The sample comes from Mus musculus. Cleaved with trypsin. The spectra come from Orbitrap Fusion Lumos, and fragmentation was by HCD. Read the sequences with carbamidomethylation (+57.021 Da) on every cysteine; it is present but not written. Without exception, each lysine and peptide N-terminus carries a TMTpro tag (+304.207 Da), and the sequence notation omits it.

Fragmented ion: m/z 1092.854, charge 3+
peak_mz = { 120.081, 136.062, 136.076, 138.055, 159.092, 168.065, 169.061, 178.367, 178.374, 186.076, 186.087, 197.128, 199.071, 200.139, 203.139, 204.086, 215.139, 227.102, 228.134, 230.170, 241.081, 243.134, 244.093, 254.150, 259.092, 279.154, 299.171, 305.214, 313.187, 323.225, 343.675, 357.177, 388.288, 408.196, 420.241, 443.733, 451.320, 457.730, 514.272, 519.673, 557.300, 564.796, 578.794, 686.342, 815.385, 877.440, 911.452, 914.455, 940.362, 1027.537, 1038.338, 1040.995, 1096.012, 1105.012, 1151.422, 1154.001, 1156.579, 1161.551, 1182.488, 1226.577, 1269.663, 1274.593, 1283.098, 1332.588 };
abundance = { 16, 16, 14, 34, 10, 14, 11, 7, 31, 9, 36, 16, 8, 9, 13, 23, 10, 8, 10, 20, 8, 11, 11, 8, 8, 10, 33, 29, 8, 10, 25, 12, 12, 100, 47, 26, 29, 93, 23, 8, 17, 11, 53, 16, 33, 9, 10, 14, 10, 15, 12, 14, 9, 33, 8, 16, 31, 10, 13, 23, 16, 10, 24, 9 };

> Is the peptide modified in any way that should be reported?
Yes - phosphorylation on S13.

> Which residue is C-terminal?
Alanine, i.e. A.

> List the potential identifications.
DHEEVLEIPDRDS[+79.9663]EEELENIIGQIA
How sure: 0.99
Lower-ranked matches: none found

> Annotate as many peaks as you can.
203.14: y2
420.24: b1
557.30: b2
279.15: b2^2
686.34: b3
343.68: b3^2
815.39: b4
408.20: b4^2
914.46: b5
457.73: b5^2
1027.54: b6
514.27: b6^2
1156.58: b7
578.79: b7^2
1269.66: b8
1154.00: b16^2
313.19: y3-18
911.45: b13-98^2
1105.01: b16-98^2
1161.55: b17-98^2
1283.10: b19-98^2
186.09: internal GQ
200.14: internal NI-28
215.14: internal LE-28
228.13: internal NI
241.08: internal EE-18
243.13: internal LE
244.09: internal EN
259.09: internal EE
299.17: internal IGQ
357.18: internal LEN
305.21: cleaved tag

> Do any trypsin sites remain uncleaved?
1 (after R11).

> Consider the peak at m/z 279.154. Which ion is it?
m/z: 279.154 | Ion: b2^2 | Description: the first 2 residues (DH), charge 2+

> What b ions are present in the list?
b1, b2, b3, b4, b5, b6, b7, b8 and b16.